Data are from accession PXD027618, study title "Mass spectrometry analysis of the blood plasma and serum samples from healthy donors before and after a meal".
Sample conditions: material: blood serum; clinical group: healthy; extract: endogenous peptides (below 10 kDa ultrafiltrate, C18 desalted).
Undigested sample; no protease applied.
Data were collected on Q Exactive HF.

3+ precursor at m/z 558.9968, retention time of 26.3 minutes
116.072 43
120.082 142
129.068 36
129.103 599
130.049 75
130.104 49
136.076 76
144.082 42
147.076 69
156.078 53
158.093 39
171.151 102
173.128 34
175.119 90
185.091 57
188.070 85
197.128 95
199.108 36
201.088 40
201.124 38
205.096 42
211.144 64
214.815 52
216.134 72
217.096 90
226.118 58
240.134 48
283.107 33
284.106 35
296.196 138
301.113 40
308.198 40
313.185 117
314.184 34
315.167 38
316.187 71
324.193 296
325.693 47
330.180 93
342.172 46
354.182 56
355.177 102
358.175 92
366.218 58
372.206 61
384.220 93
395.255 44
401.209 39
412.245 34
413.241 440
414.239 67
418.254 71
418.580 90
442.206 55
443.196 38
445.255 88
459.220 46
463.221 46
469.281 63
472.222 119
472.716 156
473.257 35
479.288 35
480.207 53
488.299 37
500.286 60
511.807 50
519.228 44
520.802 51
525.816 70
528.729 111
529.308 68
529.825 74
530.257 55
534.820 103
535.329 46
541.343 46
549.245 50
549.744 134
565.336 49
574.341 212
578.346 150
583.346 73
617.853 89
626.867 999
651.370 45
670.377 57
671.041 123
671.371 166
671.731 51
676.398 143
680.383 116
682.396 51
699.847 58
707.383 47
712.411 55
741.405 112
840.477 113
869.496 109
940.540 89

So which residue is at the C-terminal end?
The residue is serine (S).

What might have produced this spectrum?
(pyro)-QLVVPSKAKAEKPPLS
Probability correct: 99%

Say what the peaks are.
197.128 → a2
201.124 → y2-H2O
296.196 → a3
308.198 → int(PPL)
313.185 → int(PSK)
316.187 → y3
324.193 → b3
413.241 → y4
525.816 → y10-H2O²⁺
534.820 → y10²⁺
541.343 → y5
578.346 → y11²⁺
617.853 → y12-H2O²⁺
626.867 → y12²⁺
670.377 → y6
676.398 → y13²⁺
741.405 → y7
869.496 → y8
940.540 → y9